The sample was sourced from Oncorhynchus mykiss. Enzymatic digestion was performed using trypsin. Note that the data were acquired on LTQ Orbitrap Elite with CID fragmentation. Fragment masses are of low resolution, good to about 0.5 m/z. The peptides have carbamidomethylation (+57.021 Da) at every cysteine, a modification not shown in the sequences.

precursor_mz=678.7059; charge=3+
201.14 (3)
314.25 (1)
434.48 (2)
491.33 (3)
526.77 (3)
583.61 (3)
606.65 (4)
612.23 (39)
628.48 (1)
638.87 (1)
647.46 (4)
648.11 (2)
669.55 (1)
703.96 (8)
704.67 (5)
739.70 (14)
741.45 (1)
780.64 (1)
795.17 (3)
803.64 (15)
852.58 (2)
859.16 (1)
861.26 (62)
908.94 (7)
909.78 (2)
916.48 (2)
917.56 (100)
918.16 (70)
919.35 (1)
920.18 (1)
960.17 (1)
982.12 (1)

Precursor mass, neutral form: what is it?
M = (m/z − 1.00728) × 3 = 2033.096 Da.

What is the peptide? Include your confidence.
{"SIIDQALQLANSPSAHALGK": 0.99}

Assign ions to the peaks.
201.14  b2
314.25  b3
434.48  y9(2+)
491.33  y10(2+)
526.77  y11(2+)
583.61  y12(2+)
612.23  y18(3+)
647.46  y13(2+)
703.96  y14(2+)
739.70  y15(2+)
741.45  b7
803.64  y16(2+)
861.26  y17(2+)
916.48  b18(2+)
917.56  y18(2+)